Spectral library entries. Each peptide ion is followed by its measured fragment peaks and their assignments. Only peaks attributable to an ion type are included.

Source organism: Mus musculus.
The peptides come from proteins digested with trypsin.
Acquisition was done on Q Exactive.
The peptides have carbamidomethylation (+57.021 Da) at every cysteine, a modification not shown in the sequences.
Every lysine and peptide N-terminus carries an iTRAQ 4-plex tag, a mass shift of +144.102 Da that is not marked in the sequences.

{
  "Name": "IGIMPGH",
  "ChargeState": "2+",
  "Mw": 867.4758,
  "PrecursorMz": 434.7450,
  "peaks": [[104.053, 8, "M immonium"], [110.071, 96, "H immonium"], [145.108, 31, "intact tag"], [156.077, 100, "y1"], [195.088, 5, "y2-H2O"], [213.098, 25, "y2"], [230.198, 6, "a1"], [258.193, 10, "b1"], [292.141, 3, "y3-H2O"], [310.151, 36, "y3"], [315.215, 19, "b2"], [400.304, 42, "a3"], [428.299, 62, "b3"], [441.192, 4, "y4"], [531.345, 7, "a4"], [559.339, 21, "b4"], [611.296, 11, "y6"], [713.413, 3, "b6"]]
}
Probability correct: 98%

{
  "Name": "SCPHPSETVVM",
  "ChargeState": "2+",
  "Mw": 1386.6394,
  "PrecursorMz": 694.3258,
  "peaks": [[110.071, 12, "H immonium"], [145.108, 21, "intact tag"], [150.058, 11, "y1"], [232.142, 5, "b1"], [249.126, 8, "y2"], [296.124, 14, "internal PSE-H2O"], [300.118, 8, "internal SET-H2O"], [314.133, 10, "internal PSE"], [318.130, 4, "internal SET"], [374.161, 4, "b2-H2O"], [392.172, 23, "b2"], [396.683, 19, "b6-H2O(2+)"], [405.688, 21, "b6(2+)"], [415.182, 11, "internal PSET"], [461.203, 28, "b7-H2O(2+)"], [470.209, 36, "b7(2+)"], [489.224, 5, "b3"], [511.727, 100, "b8-H2O(2+)"], [520.733, 28, "b8(2+)"], [598.288, 49, "a4"], [626.283, 90, "b4"], [939.412, 6, "b7"], [1022.450, 12, "b8-H2O"]]
}
Probability correct: 99%